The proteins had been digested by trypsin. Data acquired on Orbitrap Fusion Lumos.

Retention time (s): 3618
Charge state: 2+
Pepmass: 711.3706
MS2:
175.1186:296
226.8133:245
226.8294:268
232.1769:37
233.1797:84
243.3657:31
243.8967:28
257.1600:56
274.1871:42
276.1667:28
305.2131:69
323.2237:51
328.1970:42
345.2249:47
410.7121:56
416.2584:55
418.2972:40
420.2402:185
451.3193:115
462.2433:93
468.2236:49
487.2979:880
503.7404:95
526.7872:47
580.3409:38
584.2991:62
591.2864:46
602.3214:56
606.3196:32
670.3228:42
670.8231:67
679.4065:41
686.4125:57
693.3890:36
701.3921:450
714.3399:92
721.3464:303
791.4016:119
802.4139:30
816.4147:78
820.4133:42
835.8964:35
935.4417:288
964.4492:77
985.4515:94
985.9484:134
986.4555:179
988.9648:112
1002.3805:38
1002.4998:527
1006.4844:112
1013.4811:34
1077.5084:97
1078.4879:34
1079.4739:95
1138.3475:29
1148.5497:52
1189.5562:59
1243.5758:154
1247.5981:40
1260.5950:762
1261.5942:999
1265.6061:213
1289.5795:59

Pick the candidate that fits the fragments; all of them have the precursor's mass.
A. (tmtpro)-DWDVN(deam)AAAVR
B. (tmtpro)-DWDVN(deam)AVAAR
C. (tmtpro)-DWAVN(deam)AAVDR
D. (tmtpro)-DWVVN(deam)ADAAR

Candidate A, (tmtpro)-DWDVN(deam)AAAVR.

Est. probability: 0.99
Ion assignments:
y1	175.1186
y2-NH3	257.1600
y2	274.1871
tag ion	305.2131
y3-NH3	328.1970
y3	345.2249
y4	416.2584
b1	420.2402
y5	487.2979
y6	602.3214
b2	606.3196
y7	701.3921
b3	721.3464
y8	816.4147
b4	820.4133
b5	935.4417
y9	1002.4998
b6	1006.4844
b7	1077.5084
b8	1148.5497